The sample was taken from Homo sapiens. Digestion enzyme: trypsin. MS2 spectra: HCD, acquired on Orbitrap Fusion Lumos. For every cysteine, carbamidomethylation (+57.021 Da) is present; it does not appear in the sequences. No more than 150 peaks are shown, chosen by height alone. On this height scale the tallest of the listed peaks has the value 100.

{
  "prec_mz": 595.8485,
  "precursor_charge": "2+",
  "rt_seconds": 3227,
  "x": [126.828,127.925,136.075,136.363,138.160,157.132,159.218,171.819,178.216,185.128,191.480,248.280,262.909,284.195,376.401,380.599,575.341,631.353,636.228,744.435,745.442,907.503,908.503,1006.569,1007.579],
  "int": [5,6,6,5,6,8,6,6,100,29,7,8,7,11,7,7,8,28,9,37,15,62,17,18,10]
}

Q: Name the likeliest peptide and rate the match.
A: {"LAVYIDK(gg)VR": "firm"}

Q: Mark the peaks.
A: Imm-Y at 136.075, a(2)+ at 157.132, b(2)+ at 185.128, b(3)+ at 284.195, y(4)+ at 631.353, y(5)+ at 744.435, y(5)+ M+1 at 745.442, y(6)+ at 907.503, y(6)+ M+1 at 908.503, y(7)+ at 1006.569, y(7)+ M+1 at 1007.579

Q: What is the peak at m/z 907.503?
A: m/z 907.503: y(6)+, the last 6 residues (YIDKVR), charge 1+.

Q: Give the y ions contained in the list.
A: y4, y5, y6 and y7.

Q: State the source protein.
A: Lamin-B1 (LMNB1, P20700), residues 43 to 51.